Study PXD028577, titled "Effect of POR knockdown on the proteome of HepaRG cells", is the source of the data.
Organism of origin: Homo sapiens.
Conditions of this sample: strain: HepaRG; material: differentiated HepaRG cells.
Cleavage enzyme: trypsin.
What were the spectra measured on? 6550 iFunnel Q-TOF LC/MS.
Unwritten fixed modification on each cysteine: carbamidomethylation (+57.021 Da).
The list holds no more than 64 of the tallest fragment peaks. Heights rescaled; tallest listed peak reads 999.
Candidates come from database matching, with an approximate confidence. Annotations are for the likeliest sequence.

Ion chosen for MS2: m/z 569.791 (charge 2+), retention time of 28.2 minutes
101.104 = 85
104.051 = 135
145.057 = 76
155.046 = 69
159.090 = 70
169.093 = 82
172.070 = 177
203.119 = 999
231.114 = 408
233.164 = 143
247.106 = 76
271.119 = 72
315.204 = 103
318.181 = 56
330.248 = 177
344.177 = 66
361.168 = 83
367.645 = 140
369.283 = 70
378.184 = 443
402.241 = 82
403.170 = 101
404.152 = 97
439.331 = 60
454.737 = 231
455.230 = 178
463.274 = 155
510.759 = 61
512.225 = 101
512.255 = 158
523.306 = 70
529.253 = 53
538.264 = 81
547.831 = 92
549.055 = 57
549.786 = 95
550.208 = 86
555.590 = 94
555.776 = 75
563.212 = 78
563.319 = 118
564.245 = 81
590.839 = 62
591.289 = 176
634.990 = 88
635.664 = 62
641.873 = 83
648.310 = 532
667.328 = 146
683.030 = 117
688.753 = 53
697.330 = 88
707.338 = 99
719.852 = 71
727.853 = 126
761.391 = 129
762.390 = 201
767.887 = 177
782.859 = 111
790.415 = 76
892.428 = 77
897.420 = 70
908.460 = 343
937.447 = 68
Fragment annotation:
- Imm-M, 104.051
- a(2), 203.119
- b(2), 231.114
- int(FIG), 318.181
- b(3), 378.184
- y(3)-H2O, 403.170
- y(3)-NH3, 404.152
- y(8)++, 454.737
- y(5), 591.289
- y(6), 648.310
- y(7), 761.391
- y(8), 908.460
First choice: MVFIGGINCK (prob. 0.60) / other (prob. 0.40)
Observed mass: 1137.567 Da